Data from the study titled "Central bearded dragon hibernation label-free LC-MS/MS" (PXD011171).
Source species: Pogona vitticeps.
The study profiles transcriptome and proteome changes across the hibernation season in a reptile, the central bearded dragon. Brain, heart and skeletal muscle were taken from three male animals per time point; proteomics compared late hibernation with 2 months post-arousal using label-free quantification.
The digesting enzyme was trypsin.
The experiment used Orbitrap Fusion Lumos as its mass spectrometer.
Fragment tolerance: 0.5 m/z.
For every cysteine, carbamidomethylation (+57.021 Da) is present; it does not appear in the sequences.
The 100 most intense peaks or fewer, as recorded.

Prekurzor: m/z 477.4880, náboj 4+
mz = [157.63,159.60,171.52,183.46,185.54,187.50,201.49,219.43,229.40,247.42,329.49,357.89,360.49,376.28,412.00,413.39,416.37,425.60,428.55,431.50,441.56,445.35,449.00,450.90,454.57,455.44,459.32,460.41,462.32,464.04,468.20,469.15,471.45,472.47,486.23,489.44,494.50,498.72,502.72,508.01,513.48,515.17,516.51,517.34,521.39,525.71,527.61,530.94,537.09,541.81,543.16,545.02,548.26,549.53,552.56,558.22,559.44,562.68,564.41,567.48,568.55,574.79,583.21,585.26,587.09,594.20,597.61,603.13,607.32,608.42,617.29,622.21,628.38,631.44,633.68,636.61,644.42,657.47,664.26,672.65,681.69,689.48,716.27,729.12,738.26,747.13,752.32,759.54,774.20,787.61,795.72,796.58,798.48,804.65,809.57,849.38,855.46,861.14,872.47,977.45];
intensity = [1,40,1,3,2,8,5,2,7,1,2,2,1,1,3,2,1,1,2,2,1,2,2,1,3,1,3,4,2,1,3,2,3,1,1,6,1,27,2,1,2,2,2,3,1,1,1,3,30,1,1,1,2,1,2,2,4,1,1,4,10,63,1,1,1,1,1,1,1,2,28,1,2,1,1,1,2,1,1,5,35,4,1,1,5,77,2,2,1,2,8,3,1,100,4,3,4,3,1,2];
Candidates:
  SVLDMEVRKCISCGPR (99%)
Molecular formula: C77H135N25O25S3
Precursor mass error: +0.3 ppm
Bond coverage: 9 of 15
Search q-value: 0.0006
Protein: Oxytocin-neurophysin 1 (OXT, A0A6J0VFB6)
Species: Pogona vitticeps
Measured neutral mass: 1905.923 Da
Residues the ladder does not order: S1-V2, R8-K9, I11-C13, G14-R16
Interpreted peaks: y3 (329.49); y4-H2O (471.45); y12^3+ (498.72); y9^2+ (567.48); y14-H2O^3+ (568.55); y10^2+ (617.29); y11^2+ (681.69); y6 (689.48); y12^2+ (747.13); y13-H2O^2+ (795.72); y13^2+ (804.65); y7 (849.38); y14^2+ (861.14)